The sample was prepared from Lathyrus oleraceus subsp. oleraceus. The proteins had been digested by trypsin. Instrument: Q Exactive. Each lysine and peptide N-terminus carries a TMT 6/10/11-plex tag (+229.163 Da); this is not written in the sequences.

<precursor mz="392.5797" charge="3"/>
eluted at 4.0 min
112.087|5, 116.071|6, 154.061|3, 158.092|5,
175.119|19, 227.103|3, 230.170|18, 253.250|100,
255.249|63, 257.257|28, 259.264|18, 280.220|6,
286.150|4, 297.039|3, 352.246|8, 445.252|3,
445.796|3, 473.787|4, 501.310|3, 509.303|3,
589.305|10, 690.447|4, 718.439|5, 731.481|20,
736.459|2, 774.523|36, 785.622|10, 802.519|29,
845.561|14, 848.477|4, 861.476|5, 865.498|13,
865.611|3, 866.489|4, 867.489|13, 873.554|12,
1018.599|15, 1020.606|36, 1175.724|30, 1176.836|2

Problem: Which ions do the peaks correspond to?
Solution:
y1: 175.119
y4: 445.252
y6: 589.305
b3: 731.481
b4: 802.519
b5: 873.554
b6++: 501.310
y1-NH3: 158.092
y2-NH3: 286.150
a4: 774.523
a5: 845.561
precursor: 1175.724
R-NH3 immonium: 112.087
intact tag: 230.170

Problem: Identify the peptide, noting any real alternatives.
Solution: KGSAAQR
Probability: 98%
Runners-up: none found

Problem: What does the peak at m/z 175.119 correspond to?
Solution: The ion y1 accounts for m/z 175.119: the last residue (R), charge 1+.